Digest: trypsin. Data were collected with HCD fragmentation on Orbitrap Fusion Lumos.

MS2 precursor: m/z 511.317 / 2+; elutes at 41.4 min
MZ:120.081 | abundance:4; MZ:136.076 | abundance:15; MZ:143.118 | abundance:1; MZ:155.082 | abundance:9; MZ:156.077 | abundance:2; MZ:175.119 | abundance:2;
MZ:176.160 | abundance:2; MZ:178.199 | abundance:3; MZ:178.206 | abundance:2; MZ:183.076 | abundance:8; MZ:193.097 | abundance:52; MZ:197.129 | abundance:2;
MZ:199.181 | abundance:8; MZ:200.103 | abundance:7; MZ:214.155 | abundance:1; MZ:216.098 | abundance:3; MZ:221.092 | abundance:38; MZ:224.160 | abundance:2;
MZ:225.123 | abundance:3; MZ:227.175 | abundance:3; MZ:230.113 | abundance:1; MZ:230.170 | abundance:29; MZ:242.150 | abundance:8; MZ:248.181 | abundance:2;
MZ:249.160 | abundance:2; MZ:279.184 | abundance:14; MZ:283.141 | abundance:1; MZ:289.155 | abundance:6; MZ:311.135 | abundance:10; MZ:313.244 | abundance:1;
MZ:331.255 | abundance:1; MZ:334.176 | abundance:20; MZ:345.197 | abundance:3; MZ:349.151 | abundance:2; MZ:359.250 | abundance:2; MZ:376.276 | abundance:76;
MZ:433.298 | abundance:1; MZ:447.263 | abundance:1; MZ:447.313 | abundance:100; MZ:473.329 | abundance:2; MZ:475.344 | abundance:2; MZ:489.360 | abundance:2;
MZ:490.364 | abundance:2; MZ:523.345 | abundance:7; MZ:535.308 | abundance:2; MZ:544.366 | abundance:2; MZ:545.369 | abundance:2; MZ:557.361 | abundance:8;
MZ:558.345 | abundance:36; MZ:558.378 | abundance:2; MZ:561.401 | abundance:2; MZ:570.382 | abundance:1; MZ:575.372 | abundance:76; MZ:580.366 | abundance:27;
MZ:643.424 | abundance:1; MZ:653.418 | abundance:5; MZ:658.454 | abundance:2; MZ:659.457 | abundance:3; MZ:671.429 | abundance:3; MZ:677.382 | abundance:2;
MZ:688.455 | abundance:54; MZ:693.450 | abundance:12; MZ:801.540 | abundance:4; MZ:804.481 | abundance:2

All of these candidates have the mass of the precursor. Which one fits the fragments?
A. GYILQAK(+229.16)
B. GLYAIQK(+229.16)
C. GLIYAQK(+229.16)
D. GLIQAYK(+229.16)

Option A. Count of matched b and y ions: 8 for A, 3 for B, 3 for C and 1 for D.

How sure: 98%
Annotated peaks:
- y2, 447.313
- y3, 575.372
- y1, 376.276
- y4, 688.455
- a2, 193.097
- b2, 221.092
- y3-NH3, 558.345
- whole tag, 230.170
- b3, 334.176
- imm Y, 136.076
- internal IL-CO, 199.181
- y3-H2O, 557.361
- internal LQ, 242.150
- internal QA, 200.103
- y5, 801.540
- internal IL, 227.175
- y4-NH3, 671.429
- y1-NH3, 359.250
- b4, 447.263
- internal LQ-CO, 214.155